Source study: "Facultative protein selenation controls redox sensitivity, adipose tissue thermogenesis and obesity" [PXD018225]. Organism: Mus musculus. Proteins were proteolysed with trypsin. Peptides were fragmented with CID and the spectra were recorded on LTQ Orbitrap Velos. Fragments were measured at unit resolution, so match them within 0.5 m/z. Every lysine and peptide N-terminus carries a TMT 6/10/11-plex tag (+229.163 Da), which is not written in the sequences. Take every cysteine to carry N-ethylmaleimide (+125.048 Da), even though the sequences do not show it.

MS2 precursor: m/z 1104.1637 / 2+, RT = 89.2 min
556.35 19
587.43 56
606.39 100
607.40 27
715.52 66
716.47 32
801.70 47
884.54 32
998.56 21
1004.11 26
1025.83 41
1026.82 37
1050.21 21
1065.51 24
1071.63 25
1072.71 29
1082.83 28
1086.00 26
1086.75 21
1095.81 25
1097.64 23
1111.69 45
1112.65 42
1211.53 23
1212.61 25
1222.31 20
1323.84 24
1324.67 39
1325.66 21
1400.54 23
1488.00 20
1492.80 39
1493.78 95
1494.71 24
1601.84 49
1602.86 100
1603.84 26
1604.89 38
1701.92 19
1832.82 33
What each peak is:
- y3, 606.39
- y5, 884.54
- y8, 1211.53
- y9, 1324.67
- y11, 1492.80
- b1, 587.43
- b2, 715.52
- b6, 1111.69
- b6^2, 556.35
- b8, 1323.84
- b10, 1601.84
- b10^2, 801.70
- y3+i, 607.40
- b2+i, 716.47
- y9+i, 1325.66
What it could be:
1. KQPALDVLYDVMK: 99%
Modifications: only the fixed ones; Precursor mass error: +5.6 ppm; Explained intensity: 43%; Species: Mus musculus